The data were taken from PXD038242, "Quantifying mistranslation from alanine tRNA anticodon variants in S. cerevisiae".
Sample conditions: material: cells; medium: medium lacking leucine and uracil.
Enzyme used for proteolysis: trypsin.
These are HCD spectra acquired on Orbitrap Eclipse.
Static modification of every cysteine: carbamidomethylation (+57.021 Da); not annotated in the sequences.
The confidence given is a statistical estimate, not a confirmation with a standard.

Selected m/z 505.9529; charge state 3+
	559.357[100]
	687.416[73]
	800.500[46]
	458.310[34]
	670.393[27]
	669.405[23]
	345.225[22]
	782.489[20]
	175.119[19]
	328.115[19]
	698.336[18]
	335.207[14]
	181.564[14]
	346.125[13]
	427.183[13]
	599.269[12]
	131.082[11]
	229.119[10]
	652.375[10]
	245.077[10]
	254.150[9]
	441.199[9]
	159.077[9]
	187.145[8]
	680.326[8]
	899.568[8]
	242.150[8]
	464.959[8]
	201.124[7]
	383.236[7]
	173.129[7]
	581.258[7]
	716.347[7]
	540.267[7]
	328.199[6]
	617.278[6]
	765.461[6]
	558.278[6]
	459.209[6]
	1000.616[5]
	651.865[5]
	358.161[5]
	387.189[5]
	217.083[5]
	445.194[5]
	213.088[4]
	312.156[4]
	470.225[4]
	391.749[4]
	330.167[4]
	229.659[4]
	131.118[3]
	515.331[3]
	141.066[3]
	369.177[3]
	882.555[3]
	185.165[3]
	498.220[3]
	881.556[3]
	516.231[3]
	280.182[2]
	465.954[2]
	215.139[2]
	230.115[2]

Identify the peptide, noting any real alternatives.
GTLDETVLQTLK(+42.01)R (very high, 99%)

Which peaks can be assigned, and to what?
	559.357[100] y4
	687.416[73] y5
	800.500[46] y6
	458.310[34] y3
	670.393[27] y5-NH3
	669.405[23] y5-H2O
	345.225[22] y2
	782.489[20] y6-H2O
	175.119[19] y1
	328.115[19] int DET-H2O
	698.336[18] b7-H2O
	335.207[14] y5-H2O++
	181.564[14] ?
	346.125[13] int DET
	427.183[13] ?
	599.269[12] b6-H2O
	131.082[11] a2
	229.119[10] int LD
	652.375[10] ?
	245.077[10] int DE
	254.150[9] b3-H2O
	441.199[9] ?
	159.077[9] b2
	187.145[8] int TL-CO
	680.326[8] ?
	899.568[8] y7
	242.150[8] int LQ
	464.959[8] ?
	201.124[7] int TV
	383.236[7] ?
	173.129[7] int TV-CO
	581.258[7] ?
	716.347[7] b7
	540.267[7] ?
	328.199[6] y2-NH3
	617.278[6] b6
	765.461[6] ?
	558.278[6] ?
	459.209[6] int TLDE
	1000.616[5] y8
	651.865[5] ?
	358.161[5] int LDE
	387.189[5] b4
	217.083[5] int DE-CO
	445.194[5] int DETV
	213.088[4] ?
	312.156[4] int TLD-H2O
	470.225[4] ?
	391.749[4] y6-H2O++
	330.167[4] int TLD
	229.659[4] y3++
	131.118[3] ?
	515.331[3] ?
	141.066[3] b2-H2O
	369.177[3] b4-H2O
	882.555[3] y7-H2O 13C
	185.165[3] ?
	498.220[3] b5-H2O
	881.556[3] y7-H2O
	516.231[3] b5
	280.182[2] y4++
	465.954[2] ?
	215.139[2] int TL
	230.115[2] int QT

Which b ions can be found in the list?
b2, b4, b5, b6 and b7.

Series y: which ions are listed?
y1, y2, y3, y4, y5, y6, y7 and y8.